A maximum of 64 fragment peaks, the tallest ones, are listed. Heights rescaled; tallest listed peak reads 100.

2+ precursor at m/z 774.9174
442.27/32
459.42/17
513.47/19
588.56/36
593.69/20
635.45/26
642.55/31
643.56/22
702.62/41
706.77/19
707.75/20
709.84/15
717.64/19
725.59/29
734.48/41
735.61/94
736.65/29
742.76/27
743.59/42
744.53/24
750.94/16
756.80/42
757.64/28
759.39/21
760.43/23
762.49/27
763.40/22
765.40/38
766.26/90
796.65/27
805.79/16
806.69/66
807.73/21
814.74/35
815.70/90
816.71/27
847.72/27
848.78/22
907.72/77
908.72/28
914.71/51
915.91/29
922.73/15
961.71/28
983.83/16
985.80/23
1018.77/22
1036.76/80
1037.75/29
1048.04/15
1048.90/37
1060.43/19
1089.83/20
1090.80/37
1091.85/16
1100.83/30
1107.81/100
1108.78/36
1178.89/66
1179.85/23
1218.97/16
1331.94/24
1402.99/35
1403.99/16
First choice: SGLLAAETAFEQLAK
Conf.: high
Mods: none; Chemical formula: C69H113N17O23; Monoisotopic mass: 1547.8195 Da; Protein: Electron transfer flavoprotein-ubiquinone oxidoreductase (SELMODRAFT_151870, D8S1Y0)
Annotation: 459.42 y4, 513.47 b6, 588.56 y5, 642.55 b7, 717.64 y6-H2O, 725.59 b8-H2O, 735.61 y6, 736.65 y6 iso1, 743.59 b8, 744.53 b8 iso1, 766.26 p-H2O(2+), 796.65 b9-H2O, 806.69 y7, 807.73 y7 iso1, 814.74 b9, 907.72 y8, 908.72 y8 iso1, 961.71 b10, 1018.77 y9-H2O, 1036.76 y9, 1037.75 y9 iso1, 1090.80 b11, 1091.85 b11 iso1, 1107.81 y10, 1108.78 y10 iso1, 1178.89 y11, 1179.85 y11 iso1, 1331.94 b13, 1402.99 b14, 1403.99 b14 iso1

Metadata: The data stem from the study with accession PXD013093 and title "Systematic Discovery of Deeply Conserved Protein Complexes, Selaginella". organism=Selaginella moellendorffii. The sample: run type: fraction series; material: green tissue; extract: native protein extract, size exclusion chromatography; fraction: SEC fraction 20. Digested with trypsin. Measurements were performed with Orbitrap Fusion Lumos as the instrument. Fragment masses are of low resolution, good to about 0.5 m/z.